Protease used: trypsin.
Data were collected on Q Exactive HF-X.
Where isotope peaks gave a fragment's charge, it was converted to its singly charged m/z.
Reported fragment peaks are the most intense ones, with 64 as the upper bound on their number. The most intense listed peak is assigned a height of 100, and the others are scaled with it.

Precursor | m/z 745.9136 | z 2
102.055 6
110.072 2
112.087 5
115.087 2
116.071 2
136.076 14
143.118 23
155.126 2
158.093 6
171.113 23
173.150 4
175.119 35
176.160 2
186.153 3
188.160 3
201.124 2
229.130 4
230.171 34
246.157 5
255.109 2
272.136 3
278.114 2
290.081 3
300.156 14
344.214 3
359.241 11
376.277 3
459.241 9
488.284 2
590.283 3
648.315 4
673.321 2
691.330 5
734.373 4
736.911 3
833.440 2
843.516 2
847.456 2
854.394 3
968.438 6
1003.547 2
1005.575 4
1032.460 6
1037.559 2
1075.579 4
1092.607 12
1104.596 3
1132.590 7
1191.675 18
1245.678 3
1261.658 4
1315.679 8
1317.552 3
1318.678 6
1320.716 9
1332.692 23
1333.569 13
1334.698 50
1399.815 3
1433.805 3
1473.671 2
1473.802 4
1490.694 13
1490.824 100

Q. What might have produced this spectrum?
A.
1) GLEVSK[TMT6plex]C[Carbamidomethyl]EIAR | 99%

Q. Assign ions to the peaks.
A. immonium E (102.055); immonium R-17 (112.087); a2 (143.118); y1-17 (158.093); b2 (171.113); y1 (175.119); y2-17 (229.130); cleaved tag (230.171); y2 (246.157); b3 (300.156); y3 (359.241); y4 (488.284); y5 (648.315); int SK[TMT6plex]C[Carbamidomethyl]E (734.373); precursor-18^2 (736.911); b6 (843.516); b7 (1003.547); y6 (1005.575); y7-17 (1075.579); y7 (1092.607); a8 (1104.596); b8 (1132.590); y8 (1191.675); b9 (1245.678); y9 (1320.716); y10 (1433.805); precursor (1490.824)

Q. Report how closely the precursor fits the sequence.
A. A theoretical m/z of 745.9136 puts the error at +0.1 ppm.

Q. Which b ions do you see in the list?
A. b2, b3, b6, b7, b8 and b9.

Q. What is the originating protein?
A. Coronin-1B (CORO1B, Q9BR76), residues 326 to 336.

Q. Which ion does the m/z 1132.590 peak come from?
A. m/z 1132.590 is assigned as b8, that is, the first 8 residues (GLEVSKCE), charge 1+.